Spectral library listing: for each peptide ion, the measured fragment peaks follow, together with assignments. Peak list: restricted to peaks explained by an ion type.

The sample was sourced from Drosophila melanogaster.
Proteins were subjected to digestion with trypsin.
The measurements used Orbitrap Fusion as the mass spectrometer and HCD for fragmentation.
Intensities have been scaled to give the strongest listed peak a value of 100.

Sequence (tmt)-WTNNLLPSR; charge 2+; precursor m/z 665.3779
112.087 11 immonium R-NH3
157.097 7 internal PS-CO
158.092 11 y1-NH3+
175.119 55 y1+
185.092 14 internal PS
230.170 95 whole tag
245.124 12 y2-NH3+
330.140 15 internal TNN
342.177 52 y3-NH3+
359.203 33 y3+
388.255 17 a1+
416.249 22 b1+
443.223 13 internal TNNL
455.260 7 y4-NH3+
472.287 9 y4+
517.298 12 b2+
631.340 35 b3+
656.373 9 precursor-H2O++
717.388 17 a4+
745.382 100 b4+
813.458 14 y7+
830.470 24 a5+
858.466 62 b5+
914.505 43 y8+
971.549 28 b6+
Confidence: 99%

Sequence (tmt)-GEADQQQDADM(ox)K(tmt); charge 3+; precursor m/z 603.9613
187.071 6 internal AD
230.169 25 whole tag
244.092 8 internal DQ
287.191 5 b1+
376.275 28 y1+
388.239 7 a2+
416.234 27 b2+
459.277 7 a3+
459.312 30 y2-CH4SO+
469.261 10 b3-H2O+
487.271 30 b3+
523.311 14 y2+
574.339 26 y3-CH4SO+
584.287 5 b4-H2O+
602.298 100 b4+
638.338 11 y3+
645.376 19 y4-CH4SO+
702.361 12 a5+
709.375 7 y4+
730.356 34 b5+
760.403 21 y5-CH4SO+
824.403 7 y5+
830.420 7 a6+
858.415 12 b6+
888.461 5 y6-CH4SO+
Confidence: 99%